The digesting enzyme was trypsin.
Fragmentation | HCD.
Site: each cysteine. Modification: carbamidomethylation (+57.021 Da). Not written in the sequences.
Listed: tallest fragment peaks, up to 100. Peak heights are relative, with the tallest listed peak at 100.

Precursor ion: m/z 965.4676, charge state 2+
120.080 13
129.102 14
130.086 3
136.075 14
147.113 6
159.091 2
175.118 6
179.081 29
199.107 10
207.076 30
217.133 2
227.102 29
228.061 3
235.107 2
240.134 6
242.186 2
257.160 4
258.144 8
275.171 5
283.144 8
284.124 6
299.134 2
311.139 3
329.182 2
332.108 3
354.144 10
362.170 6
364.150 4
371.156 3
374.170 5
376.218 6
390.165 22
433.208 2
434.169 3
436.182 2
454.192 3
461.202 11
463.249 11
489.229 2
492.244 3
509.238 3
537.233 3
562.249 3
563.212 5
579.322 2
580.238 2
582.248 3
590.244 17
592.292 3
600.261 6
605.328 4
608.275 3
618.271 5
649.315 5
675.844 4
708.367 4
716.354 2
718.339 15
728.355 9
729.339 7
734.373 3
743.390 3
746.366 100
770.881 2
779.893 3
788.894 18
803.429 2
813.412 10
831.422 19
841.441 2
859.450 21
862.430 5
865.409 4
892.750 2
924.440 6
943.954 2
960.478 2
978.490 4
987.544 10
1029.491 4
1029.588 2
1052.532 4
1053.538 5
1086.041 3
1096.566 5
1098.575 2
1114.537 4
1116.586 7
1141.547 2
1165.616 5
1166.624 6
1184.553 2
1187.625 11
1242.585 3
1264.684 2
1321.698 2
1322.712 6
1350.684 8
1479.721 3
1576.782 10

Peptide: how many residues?
It contains 16 residues.

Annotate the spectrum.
{"immonium F": 120.080, "y1-H2O": 129.102, "y1-NH3": 130.086, "immonium Y": 136.075, "y1": 147.113, "a1": 179.081, "PE-CO internal": 199.107, "b1": 207.076, "PE internal": 227.102, "YA internal": 235.107, "KI internal": 242.186, "y2-H2O": 257.160, "y2-NH3": 258.144, "y2": 275.171, "PGE internal": 284.124, "AEK internal": 329.182, "b2": 354.144, "EYA internal": 364.150, "PGES internal": 371.156, "FPE internal": 374.170, "y3": 376.218, "PEY internal": 390.165, "PEYA internal": 461.202, "y4": 463.249, "YAEK internal": 492.244, "FPEY internal": 537.233, "b4": 580.238, "PEYAE internal": 590.244, "y5": 592.292, "PGESTQ internal": 600.261, "y6": 649.315, "y12++": 675.844, "PEYAEK internal": 718.339, "y7-H2O": 728.355, "y7-NH3": 729.339, "y7": 746.366, "y14-H2O++": 779.893, "y14++": 788.894, "y8-H2O": 841.441, "y8": 859.450, "y15++": 862.430, "y9": 987.544, "y10-H2O": 1098.575, "y10": 1116.586, "b9": 1184.553, "y11": 1187.625, "y12": 1350.684, "y13": 1479.721, "y14": 1576.782}

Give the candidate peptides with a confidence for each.
[Carbamyl]-YFPEYAEKIPGESTQK
Chance of being right: 99%
Could also be: none close

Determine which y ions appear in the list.
y1, y2, y3, y4, y5, y6, y7, y8, y9, y10, y11, y12, y13, y14 and y15.